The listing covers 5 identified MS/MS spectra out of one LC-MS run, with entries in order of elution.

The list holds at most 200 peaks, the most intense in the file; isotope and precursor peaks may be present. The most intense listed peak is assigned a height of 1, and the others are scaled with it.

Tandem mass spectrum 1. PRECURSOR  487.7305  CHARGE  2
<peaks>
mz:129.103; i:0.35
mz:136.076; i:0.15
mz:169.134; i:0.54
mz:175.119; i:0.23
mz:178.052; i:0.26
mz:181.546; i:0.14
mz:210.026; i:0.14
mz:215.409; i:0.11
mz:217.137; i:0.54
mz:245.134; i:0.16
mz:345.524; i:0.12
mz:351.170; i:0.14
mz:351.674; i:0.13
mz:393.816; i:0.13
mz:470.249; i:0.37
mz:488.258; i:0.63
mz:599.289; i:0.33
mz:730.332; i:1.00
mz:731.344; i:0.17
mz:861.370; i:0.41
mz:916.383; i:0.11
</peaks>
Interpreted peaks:
| m/z | ion |
|---|---|
| 175.12 | y1 +R |
| 470.25 | y4 +TGH |
| 599.29 | y5 +E |
| 730.33 | y6 +M |
| 861.37 | y7 +M |
| 245.13 | b2 +IM |
| 217.14 | a2 |
Top hit: IMMETGHR - firm
Formula: C39H67N13O12S2
Explained intensity: 50%
Stretches of unproven order: T5-H7

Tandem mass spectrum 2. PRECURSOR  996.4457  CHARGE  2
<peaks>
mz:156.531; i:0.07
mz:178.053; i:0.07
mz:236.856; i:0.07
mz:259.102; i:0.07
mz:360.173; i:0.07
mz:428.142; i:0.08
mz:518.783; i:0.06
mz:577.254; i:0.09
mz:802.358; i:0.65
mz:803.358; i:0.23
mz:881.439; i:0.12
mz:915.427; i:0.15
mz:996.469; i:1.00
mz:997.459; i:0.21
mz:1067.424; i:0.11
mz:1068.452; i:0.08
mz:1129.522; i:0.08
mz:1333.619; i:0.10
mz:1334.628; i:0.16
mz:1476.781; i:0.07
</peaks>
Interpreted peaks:
| m/z | ion |
|---|---|
| 577.25 | y5 |
| 802.36 | y7 +PQ |
| 915.43 | y8 +I |
| 1129.52 | y10 +VD |
| 1333.62 | y12 +GF |
| 259.10 | b3 +NSG |
| 428.14 | b5-NH3 |
| 803.36 | y7 isotope |
| 1334.63 | y12 isotope |
Top hit: NSGADDVGFVDIPQGDEEK - good
Formula: C83H126N22O35
Explained intensity: 45%
Stretches of unproven order: N1-G3, A4-V7, G8-F9, V10-D11, P13-Q14, G15-K19

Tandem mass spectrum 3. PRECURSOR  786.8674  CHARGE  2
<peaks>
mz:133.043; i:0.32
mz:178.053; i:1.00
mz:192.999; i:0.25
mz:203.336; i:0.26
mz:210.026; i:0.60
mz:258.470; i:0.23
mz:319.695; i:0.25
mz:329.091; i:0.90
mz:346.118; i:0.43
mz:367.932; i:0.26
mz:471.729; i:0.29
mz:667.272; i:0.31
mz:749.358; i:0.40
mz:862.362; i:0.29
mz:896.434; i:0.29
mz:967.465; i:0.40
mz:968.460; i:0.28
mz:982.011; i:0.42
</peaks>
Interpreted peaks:
| m/z | ion |
|---|---|
| 749.36 | y6 |
| 896.43 | y7 +F |
| 967.47 | y8 +A |
| 346.12 | b3 +QGC[Carbamidomethyl] |
| 329.09 | b3-NH3 |
| 133.04 | imm C(cam) |
Top hit: QGC[Carbamidomethyl]LFAFC[Carbamidomethyl]NTNIK - good
Formula: C68H105N19O20S2
Explained intensity: 38%
Stretches of unproven order: Q1-C3, L4-F5, C8-K13

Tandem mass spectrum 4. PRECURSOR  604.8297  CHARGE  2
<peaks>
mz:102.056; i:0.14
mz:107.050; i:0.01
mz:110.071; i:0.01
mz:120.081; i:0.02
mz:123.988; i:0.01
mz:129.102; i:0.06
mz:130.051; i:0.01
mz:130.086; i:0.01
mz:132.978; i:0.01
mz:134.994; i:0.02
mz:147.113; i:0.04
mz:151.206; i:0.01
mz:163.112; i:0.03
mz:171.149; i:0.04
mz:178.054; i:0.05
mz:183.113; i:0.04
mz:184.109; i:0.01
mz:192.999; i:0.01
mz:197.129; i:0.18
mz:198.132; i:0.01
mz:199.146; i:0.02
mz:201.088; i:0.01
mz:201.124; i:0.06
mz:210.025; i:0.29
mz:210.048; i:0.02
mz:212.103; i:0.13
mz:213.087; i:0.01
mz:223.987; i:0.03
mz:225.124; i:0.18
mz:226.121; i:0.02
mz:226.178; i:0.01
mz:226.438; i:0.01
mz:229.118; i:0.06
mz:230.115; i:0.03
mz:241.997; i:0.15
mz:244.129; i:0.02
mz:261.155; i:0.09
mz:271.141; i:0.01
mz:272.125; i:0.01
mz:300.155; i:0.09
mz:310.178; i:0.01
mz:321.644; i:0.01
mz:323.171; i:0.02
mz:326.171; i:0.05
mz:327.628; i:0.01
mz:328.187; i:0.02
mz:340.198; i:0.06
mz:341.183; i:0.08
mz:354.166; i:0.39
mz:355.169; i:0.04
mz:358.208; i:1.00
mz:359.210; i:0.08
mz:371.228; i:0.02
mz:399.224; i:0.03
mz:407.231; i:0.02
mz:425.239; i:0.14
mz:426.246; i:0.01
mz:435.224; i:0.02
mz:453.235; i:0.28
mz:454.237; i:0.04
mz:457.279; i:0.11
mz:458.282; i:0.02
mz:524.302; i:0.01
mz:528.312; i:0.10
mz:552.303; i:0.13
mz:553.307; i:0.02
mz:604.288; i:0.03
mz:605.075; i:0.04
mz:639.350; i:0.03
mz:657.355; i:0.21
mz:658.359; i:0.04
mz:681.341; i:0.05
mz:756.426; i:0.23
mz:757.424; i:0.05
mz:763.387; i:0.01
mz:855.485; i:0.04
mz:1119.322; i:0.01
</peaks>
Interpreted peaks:
| m/z | ion |
|---|---|
| 147.11 | y1 +K |
| 261.16 | y2 +N |
| 358.21 | y3 +P |
| 457.28 | y4 +V |
| 528.31 | y5 +A |
| 657.36 | y6 +E |
| 756.43 | y7 +V |
| 855.49 | y8 +V |
| 225.12 | b2 +[Gln->pyro-Glu]-QI |
| 354.17 | b3 +E |
| 453.24 | b4 +V |
| 552.30 | b5 +V |
| 681.34 | b6 +E |
| 129.10 | y1-H2O |
| 130.09 | y1-NH3 |
| 244.13 | y2-NH3 |
| 340.20 | y3-H2O |
| 341.18 | y3-NH3 |
| 639.35 | y6-H2O |
| 435.22 | b4-H2O |
| 197.13 | a2 |
| 326.17 | a3 |
| 425.24 | a4 |
| 171.15 | int VV-CO |
| 184.11 | int PN-CO |
| 199.15 | int VV |
| 201.09 | int EA |
| 201.12 | int EV-CO |
| 212.10 | int PN |
| 229.12 | int EV |
| 300.16 | int VEA |
| 310.18 | int EVV-H2O |
| 328.19 | int EVV |
| 399.22 | int VVEA |
| 102.06 | imm E |
| 198.13 | a2 isotope |
| 355.17 | b3 isotope |
| 359.21 | y3 isotope |
| 426.25 | a4 isotope |
| 454.24 | b4 isotope |
| 458.28 | y4 isotope |
| 553.31 | b5 isotope |
| 658.36 | y6 isotope |
| 757.42 | y7 isotope |
Top hit: [Gln->pyro-Glu]-QIEVVEAVPNK - firm
Formula: C54H89N13O18
Explained intensity: 81%
Stretches of unproven order: Q1-I2

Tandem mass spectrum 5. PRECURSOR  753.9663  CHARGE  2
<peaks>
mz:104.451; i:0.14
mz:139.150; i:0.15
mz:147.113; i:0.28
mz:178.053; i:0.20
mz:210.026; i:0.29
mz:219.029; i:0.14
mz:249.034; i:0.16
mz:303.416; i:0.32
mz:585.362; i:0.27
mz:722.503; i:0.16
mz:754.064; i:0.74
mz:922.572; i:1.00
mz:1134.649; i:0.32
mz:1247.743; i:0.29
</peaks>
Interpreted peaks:
| m/z | ion |
|---|---|
| 147.11 | y1 +K |
| 585.36 | y5 |
| 922.57 | b8 |
| 1134.65 | b10 +PD |
| 1247.74 | b11 +L |
Top hit: RPLLTILDPDLIK - good
Formula: C70H123N17O19
Explained intensity: 48%
Stretches of unproven order: R1-D8, P9-D10

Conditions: Enzyme: trypsin. Spectra were acquired by HCD fragmentation; the instrument was Q Exactive.